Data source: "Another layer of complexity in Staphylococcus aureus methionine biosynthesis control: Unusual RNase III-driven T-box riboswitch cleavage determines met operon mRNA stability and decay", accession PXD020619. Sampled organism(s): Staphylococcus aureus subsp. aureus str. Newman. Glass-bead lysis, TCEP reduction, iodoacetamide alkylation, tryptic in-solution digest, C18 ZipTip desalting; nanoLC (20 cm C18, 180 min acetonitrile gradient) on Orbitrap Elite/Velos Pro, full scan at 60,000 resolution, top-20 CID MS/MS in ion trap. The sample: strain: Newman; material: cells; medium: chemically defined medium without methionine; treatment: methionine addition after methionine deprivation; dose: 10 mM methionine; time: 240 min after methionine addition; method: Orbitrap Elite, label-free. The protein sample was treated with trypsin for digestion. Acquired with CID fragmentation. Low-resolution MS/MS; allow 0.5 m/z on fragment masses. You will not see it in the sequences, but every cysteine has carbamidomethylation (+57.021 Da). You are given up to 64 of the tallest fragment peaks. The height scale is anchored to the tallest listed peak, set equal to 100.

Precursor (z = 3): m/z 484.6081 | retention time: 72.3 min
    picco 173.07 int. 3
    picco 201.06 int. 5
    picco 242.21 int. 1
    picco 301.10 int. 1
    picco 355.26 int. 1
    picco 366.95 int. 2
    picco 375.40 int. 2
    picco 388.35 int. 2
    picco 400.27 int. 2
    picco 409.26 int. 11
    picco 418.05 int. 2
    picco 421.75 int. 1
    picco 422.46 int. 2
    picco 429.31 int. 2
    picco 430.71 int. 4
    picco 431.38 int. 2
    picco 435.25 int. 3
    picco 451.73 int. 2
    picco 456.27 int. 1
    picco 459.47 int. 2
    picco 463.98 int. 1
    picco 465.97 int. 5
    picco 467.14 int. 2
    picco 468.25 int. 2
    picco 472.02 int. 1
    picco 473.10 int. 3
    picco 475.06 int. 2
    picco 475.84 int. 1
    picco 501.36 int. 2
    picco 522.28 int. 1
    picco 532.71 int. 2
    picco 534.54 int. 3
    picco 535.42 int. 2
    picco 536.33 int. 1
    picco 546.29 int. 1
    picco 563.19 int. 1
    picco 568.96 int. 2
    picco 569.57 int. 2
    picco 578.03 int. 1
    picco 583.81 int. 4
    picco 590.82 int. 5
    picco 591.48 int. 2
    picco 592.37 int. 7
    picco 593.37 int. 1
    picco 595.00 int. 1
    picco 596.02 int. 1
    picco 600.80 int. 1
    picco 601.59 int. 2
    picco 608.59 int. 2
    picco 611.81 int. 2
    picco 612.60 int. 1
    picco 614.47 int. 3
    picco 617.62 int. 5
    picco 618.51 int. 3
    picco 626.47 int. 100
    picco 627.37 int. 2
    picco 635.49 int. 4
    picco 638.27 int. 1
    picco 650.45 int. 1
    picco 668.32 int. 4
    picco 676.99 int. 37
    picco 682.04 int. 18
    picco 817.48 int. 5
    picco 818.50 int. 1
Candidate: VTALHLPQGFNVR
Probability correct: 0.99
Close rivals: none
Modifications: none
Molecular formula: C66H106N20O17
Calculated mass: 1450.8045 Da
Matched intensity: 63%
Backbone bonds with an ion: 8 of 12
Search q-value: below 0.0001
Order not fixed by the main ion series: P7-Q8, F10-R13
Peaks accounted for:
    picco 173.07 int. 3 <?>
    picco 201.06 int. 5 <b2>
    picco 242.21 int. 1 <?>
    picco 301.10 int. 1 <?>
    picco 355.26 int. 1 <?>
    picco 366.95 int. 2 <?>
    picco 375.40 int. 2 <?>
    picco 388.35 int. 2 <?>
    picco 400.27 int. 2 <?>
    picco 409.26 int. 11 <y7²⁺>
    picco 418.05 int. 2 <?>
    picco 421.75 int. 1 <?>
    picco 422.46 int. 2 <?>
    picco 429.31 int. 2 <?>
    picco 430.71 int. 4 <b8²⁺>
    picco 431.38 int. 2 <?>
    picco 435.25 int. 3 <?>
    picco 451.73 int. 2 <?>
    picco 456.27 int. 1 <?>
    picco 459.47 int. 2 <b9²⁺>
    picco 463.98 int. 1 <?>
    picco 465.97 int. 5 <y8²⁺>
    picco 467.14 int. 2 <?>
    picco 468.25 int. 2 <?>
    picco 472.02 int. 1 <?>
    picco 473.10 int. 3 <?>
    picco 475.06 int. 2 <?>
    picco 475.84 int. 1 <?>
    picco 501.36 int. 2 <?>
    picco 522.28 int. 1 <?>
    picco 532.71 int. 2 <?>
    picco 534.54 int. 3 <y9²⁺>
    picco 535.42 int. 2 <?>
    picco 536.33 int. 1 <?>
    picco 546.29 int. 1 <?>
    picco 563.19 int. 1 <?>
    picco 568.96 int. 2 <?>
    picco 569.57 int. 2 <?>
    picco 578.03 int. 1 <?>
    picco 583.81 int. 4 <?>
    picco 590.82 int. 5 <y10²⁺>
    picco 591.48 int. 2 <?>
    picco 592.37 int. 7 <y5>
    picco 593.37 int. 1 <y5 M+1>
    picco 595.00 int. 1 <?>
    picco 596.02 int. 1 <?>
    picco 600.80 int. 1 <?>
    picco 601.59 int. 2 <?>
    picco 608.59 int. 2 <?>
    picco 611.81 int. 2 <?>
    picco 612.60 int. 1 <?>
    picco 614.47 int. 3 <?>
    picco 617.62 int. 5 <?>
    picco 618.51 int. 3 <?>
    picco 626.47 int. 100 <y11²⁺>
    picco 627.37 int. 2 <?>
    picco 635.49 int. 4 <b6>
    picco 638.27 int. 1 <?>
    picco 650.45 int. 1 <?>
    picco 668.32 int. 4 <?>
    picco 676.99 int. 37 <y12²⁺>
    picco 682.04 int. 18 <?>
    picco 817.48 int. 5 <y7>
    picco 818.50 int. 1 <y7 M+1>